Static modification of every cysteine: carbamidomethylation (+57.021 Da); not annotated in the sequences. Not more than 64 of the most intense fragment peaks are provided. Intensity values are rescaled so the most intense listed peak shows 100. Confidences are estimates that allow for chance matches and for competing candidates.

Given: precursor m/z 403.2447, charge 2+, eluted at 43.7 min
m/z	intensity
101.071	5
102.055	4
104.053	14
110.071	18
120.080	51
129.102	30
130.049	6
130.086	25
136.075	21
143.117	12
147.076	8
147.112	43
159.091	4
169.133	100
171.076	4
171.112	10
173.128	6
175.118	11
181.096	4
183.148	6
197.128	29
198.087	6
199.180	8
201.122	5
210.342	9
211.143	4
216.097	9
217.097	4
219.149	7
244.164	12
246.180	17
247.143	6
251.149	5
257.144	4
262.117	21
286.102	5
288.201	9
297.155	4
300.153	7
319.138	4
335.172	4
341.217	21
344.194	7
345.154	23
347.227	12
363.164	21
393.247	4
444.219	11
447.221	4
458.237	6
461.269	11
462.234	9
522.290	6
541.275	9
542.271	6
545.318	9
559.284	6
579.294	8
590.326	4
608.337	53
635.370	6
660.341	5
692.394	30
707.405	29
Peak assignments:
y1 +K: 147.112
y2 +V: 246.180
y3 +F: 393.247
y4 +E: 522.290
y5 +L: 635.370
y6 +G: 692.394
b2 +LG: 171.112
y1-H2O: 129.102
y1-NH3: 130.086
a2: 143.117
int. GLE: 300.153
int. GLEF: 447.221
Imm-E: 102.055
Imm-F: 120.080
Potential peptides:
1) LGLEFVK, 50%
2) IGLEFVK, 50%
These differ only by I and L, which have the same mass.
Observed mass: 804.475 Da

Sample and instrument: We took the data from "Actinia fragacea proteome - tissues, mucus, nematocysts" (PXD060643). Sample from Actinia fragacea. The digest was prepared with trypsin. MS instrument: Q Exactive HF.